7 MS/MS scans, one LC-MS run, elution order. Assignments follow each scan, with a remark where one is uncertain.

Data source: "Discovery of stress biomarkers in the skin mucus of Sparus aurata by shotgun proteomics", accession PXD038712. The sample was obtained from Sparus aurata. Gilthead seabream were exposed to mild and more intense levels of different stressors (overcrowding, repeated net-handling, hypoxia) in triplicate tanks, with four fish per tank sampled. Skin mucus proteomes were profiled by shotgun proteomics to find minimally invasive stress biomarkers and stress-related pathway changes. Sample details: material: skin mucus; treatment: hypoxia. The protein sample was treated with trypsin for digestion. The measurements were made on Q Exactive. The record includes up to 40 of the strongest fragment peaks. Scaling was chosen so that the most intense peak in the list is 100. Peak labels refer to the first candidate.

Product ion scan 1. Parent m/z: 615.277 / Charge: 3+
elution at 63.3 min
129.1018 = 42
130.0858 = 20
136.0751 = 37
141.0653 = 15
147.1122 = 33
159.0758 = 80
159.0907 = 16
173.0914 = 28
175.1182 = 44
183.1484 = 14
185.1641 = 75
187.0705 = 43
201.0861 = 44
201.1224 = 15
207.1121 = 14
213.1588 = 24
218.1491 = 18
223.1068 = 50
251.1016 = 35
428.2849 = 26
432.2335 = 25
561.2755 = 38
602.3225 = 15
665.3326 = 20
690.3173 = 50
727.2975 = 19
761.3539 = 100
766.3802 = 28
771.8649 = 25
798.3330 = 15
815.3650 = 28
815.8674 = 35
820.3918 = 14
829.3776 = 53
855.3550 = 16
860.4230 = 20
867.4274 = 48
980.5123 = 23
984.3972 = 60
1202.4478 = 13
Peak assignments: 761.3539 = y6, 159.0758 = a2, 984.3972 = b9, 829.3776 = y14++, 690.3173 = y5, 175.1182 = y1, 201.0861 = int(AE), 187.0705 = b2, 561.2755 = y4, 173.0914 = int(AE-CO), 771.8649 = y13++, 432.2335 = y3, 860.4230 = y7, 727.2975 = b7, 159.0907 = imm(W), 855.3550 = b8
Putative peptide: DADGRPDQEVAEEAWR
Estimated confidence: almost certain
Molecular formula: C76H114N24O30 | Protein: ubiquitinyl hydrolase 1 (USP11, A0A671YQR4) | Position in protein: 363-378 | Precursor neutral mass: 1842.809 Da

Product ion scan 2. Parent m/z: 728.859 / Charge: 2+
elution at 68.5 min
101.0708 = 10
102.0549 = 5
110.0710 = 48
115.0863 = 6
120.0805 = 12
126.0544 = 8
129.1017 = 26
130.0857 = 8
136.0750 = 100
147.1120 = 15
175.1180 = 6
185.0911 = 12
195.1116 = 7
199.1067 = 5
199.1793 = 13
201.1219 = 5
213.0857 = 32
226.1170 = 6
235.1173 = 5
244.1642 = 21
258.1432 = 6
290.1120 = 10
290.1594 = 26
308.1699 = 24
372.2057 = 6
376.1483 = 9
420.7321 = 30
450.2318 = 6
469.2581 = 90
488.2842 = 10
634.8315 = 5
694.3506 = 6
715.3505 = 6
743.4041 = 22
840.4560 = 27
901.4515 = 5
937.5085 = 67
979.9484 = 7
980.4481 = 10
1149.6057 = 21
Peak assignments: 136.0750 = imm(Y), 469.2581 = y9++, 937.5085 = y9, 213.0857 = int(PD), 420.7321 = y8++, 840.4560 = y8, 129.1017 = y1-H2O, 743.4041 = y7, 244.1642 = y2, 147.1120 = y1, 185.0911 = int(PS), 120.0805 = imm(F), 290.1120 = b3-H2O, 488.2842 = y4, 376.1483 = int(YPD), 130.0857 = y1-NH3, 195.1116 = int(PP), 450.2318 = int(PPPSA), 372.2057 = y7++
Putative peptide: GSYPDPPPSAPFPK
Estimated confidence: almost certain
Molecular formula: C69H97N15O20 | Protein: Galactocerebrosidase (GALC, A0A671XEL4) | Position in protein: 475-488 | Precursor neutral mass: 1455.703 Da

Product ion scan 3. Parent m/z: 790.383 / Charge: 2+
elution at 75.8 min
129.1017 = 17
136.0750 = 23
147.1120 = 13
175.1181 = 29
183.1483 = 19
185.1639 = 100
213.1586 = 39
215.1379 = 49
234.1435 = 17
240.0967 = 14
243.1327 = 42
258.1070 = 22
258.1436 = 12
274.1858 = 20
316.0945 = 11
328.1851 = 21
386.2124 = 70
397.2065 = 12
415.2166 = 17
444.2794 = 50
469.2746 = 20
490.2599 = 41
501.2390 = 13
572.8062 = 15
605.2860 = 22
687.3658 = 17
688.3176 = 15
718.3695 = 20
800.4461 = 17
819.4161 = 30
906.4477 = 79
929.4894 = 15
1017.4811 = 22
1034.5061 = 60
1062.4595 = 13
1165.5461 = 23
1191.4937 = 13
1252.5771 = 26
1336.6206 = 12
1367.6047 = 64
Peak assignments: 185.1639 = a2, 906.4477 = y8, 1367.6047 = y12, 1034.5061 = y9, 215.1379 = int(TL), 490.2599 = y4, 213.1586 = b2, 819.4161 = y7, 175.1181 = y1, 1252.5771 = y11, 1165.5461 = y10, 1017.4811 = y9-NH3, 605.2860 = y5, 328.1851 = b3, 718.3695 = y6, 274.1858 = y2, 415.2166 = b4, 397.2065 = b4-H2O
Putative peptide: VIDSMQSTLDSEVR
Estimated confidence: almost certain
Molecular formula: C64H110N18O26S | Precursor neutral mass: 1578.751 Da

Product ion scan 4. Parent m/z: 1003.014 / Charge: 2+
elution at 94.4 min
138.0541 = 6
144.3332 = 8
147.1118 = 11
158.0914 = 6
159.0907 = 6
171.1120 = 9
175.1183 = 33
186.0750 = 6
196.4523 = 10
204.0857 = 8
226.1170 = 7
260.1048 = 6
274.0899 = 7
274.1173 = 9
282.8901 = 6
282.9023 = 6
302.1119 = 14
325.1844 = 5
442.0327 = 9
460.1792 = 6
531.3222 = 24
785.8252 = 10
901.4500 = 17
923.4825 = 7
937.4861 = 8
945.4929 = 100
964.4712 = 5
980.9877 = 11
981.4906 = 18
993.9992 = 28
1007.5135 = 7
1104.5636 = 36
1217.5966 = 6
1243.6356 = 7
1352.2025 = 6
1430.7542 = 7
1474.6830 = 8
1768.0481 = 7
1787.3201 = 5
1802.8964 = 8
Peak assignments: 945.4929 = y17++, 1104.5636 = y10, 175.1183 = y1, 993.9992 = parent-H2O++, 531.3222 = y5, 901.4500 = b8, 302.1119 = b2, 274.1173 = a2, 1474.6830 = b13, 1007.5135 = y9, 1243.6356 = y11-NH3, 159.0907 = imm(W), 158.0914 = y1-NH3, 460.1792 = b4
Putative peptide: DWTGVSVRPPSYEGTVVR
Estimated confidence: highly likely
Molecular formula: C89H137N25O28 | Precursor neutral mass: 2004.013 Da

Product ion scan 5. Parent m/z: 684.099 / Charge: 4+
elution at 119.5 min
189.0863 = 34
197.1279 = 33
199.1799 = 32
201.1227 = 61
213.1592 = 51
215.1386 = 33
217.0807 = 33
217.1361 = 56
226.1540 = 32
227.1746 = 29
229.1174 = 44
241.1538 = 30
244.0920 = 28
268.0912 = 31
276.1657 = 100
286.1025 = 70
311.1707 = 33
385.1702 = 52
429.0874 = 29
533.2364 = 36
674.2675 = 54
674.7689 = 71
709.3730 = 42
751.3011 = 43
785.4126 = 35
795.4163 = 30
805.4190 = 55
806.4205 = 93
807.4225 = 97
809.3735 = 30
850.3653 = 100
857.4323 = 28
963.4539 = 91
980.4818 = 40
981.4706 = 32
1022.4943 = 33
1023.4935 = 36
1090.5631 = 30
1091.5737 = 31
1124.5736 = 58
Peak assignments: 1023.4935 = y11 isotope, 785.4126 = y17-H2O++, 1022.4943 = y11, 981.4706 = y20-NH3++, 809.3735 = y8
Putative peptide: TALDLLAGDFETAPKPAAAATSC(+57.02)AAATK
Estimated confidence: about even
Precursor neutral mass: 2732.367 Da

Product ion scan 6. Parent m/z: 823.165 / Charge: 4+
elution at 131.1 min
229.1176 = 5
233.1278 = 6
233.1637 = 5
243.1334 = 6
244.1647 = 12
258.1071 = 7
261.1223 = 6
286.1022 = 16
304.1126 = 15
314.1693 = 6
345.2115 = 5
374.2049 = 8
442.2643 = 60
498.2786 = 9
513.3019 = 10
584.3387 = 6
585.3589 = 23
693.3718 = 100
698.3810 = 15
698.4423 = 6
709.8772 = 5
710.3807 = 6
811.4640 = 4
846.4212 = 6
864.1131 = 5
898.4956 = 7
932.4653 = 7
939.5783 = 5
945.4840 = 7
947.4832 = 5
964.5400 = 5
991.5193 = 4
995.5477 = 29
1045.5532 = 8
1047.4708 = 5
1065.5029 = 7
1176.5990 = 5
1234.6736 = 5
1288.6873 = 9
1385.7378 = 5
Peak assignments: 442.2643 = y4, 995.5477 = y10, 286.1022 = b3-H2O, 698.3810 = y7, 304.1126 = b3, 513.3019 = y5, 498.2786 = y10++, 898.4956 = y9, 1065.5029 = b19-H2O++, 584.3387 = y6, 345.2115 = y3, 811.4640 = y8
Putative peptide: SSEVEQLSQSEDHLHLLQSFPSLNAAPPTK
Estimated confidence: highly likely
Molecular formula: C143H225N39O50 | Precursor neutral mass: 3288.631 Da

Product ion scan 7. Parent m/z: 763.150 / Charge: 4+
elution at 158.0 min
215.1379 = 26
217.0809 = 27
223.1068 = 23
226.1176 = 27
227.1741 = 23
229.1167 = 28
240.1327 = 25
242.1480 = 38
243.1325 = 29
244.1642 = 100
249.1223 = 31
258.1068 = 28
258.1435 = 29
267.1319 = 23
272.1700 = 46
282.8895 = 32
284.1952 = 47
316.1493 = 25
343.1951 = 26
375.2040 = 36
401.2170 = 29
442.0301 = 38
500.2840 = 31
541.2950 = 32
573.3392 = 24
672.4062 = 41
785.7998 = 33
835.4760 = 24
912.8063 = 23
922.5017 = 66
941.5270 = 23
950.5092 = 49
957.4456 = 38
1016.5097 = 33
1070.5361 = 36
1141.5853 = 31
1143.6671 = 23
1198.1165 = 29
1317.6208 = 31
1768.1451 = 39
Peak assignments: 244.1642 = y2, 922.5017 = y8, 672.4062 = y6, 242.1480 = int(GAI), 957.4456 = b10, 1070.5361 = b11, 375.2040 = y3, 541.2950 = b6, 258.1435 = int(GVT), 240.1327 = int(GVT-H2O), 835.4760 = y7, 573.3392 = y5
Putative peptide: GLVDGVTEADLVEALQEFGAISYVVVMPK
Estimated confidence: highly likely
Molecular formula: C138H221N31O44S | Protein: Heterogeneous nuclear ribonucleoprotein L (HNRNPL, A0A671URG9) | Position in protein: 44-72 | Precursor neutral mass: 3048.571 Da